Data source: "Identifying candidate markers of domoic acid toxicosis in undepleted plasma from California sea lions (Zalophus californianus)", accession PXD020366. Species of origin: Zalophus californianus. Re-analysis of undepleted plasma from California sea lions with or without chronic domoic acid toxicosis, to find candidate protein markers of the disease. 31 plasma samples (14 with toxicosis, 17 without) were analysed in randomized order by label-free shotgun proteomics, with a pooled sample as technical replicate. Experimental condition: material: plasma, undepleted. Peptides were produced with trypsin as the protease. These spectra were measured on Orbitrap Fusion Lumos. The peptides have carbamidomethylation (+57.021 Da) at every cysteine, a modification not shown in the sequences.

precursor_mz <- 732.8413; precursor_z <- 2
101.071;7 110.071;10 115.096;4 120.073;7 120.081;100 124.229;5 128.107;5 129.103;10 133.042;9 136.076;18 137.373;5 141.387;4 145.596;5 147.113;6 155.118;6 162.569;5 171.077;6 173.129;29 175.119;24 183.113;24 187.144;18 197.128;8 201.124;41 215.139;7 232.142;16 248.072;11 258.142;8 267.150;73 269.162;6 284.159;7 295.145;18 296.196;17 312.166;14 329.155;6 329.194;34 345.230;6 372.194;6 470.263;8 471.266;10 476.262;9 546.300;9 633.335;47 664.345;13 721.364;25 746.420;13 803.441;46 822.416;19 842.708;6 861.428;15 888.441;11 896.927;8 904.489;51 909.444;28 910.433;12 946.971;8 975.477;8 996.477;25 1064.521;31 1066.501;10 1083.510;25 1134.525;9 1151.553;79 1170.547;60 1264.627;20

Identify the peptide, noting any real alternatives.
FFSSSSTGSTFPGR
Certainty: 0.99
Lower-ranked matches: -

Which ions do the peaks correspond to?
y1: 175.119
y2: 232.142
y3: 329.194
y4: 476.262
y6: 664.345
y7: 721.364
y8: 822.416
y9: 909.444
y10: 996.477
y11: 1083.510
y12: 1170.547
b2: 295.145
y3-NH3: 312.166
a2: 267.150
immonium F: 120.081

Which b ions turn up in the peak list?
b2.